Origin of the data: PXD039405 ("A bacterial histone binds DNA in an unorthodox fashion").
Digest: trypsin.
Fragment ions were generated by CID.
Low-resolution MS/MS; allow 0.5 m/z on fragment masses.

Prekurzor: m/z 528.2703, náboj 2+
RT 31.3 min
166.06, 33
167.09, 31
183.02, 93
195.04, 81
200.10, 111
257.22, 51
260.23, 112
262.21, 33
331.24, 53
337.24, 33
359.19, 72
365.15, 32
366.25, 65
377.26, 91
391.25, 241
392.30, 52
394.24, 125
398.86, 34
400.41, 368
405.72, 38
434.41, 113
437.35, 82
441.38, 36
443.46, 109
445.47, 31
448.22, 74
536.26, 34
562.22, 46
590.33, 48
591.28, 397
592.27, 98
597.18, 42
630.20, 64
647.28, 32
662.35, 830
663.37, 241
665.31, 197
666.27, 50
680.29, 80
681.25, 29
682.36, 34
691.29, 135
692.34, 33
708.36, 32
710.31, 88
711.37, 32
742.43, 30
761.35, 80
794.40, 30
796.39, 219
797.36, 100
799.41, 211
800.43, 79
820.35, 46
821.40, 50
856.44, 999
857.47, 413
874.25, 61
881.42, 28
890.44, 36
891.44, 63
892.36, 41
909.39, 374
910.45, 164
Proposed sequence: AQGHAAEMLK
Est. probability: 99%
Formula: C44H74N14O14S; Monoisotopic mass: 1054.5230 Da; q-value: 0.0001; Protein match: thioredoxin-dependent peroxiredoxin (bcp, Q6MM40); Position in protein: 142-151; Taxon: Bdellovibrio bacteriovorus; Neutral mass: 1054.526 Da; Stretches of unproven order: A1-Q2
Fragment assignments: 183.02 is b2-17, 200.10 is b2, 257.22 is b3, 260.23 is y2, 366.25 is a4, 377.26 is b4-17, 391.25 is y3, 392.30 is y3 iso1, 394.24 is b4, 400.41 is y7^2, 448.22 is b5-17, 536.26 is b6, 591.28 is y5, 592.27 is y5 iso1, 647.28 is b7-18, 662.35 is y6, 663.37 is y6 iso1, 665.31 is b7, 666.27 is b7 iso1, 796.39 is b8, 797.36 is b8 iso1, 799.41 is y7, 800.43 is y7 iso1, 856.44 is y8, 857.47 is y8 iso1, 881.42 is a9, 891.44 is b9-18, 909.39 is b9, 910.45 is b9 iso1